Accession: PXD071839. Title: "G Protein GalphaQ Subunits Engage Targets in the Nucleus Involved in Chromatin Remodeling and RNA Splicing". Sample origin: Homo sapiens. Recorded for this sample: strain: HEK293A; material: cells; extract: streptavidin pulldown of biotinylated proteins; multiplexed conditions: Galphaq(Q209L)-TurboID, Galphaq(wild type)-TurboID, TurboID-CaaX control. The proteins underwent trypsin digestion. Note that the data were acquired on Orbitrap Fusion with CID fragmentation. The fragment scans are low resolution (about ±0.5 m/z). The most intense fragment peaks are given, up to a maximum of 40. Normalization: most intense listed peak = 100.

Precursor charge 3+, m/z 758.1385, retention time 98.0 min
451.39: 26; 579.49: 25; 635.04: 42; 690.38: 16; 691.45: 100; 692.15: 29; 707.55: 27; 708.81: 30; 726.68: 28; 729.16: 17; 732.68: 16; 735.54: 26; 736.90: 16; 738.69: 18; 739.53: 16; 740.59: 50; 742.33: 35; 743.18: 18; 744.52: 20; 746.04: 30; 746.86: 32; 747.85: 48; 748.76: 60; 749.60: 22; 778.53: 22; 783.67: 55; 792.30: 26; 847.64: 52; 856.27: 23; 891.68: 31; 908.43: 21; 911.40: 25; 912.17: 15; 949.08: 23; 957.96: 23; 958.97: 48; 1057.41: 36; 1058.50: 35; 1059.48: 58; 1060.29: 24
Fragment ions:
ion	m/z
y1	451.39
y2	579.49
y3	707.55
y4	778.53
y5	891.68
b5^2	635.04
b6^2	691.45
b7^2	747.85
b8^2	783.67
b9^2	847.64
Proposed peptide: (+304.21)-K(+304.21)FQQQILAQQK(+304.21) [firm]
Molecular formula: C85[13C]21H177N21[15N]6O26
Calculated monoisotopic mass: 2271.3885 Da
Error: +2.3 ppm
Cleavages seen: 6 of 10
Protein match: Serine/threonine-protein kinase TAO3 (TAOK3, Q9H2K8)
Residues: 532-542
Observed mass: 2271.394 Da
Order not shown by the fragments: K1-Q5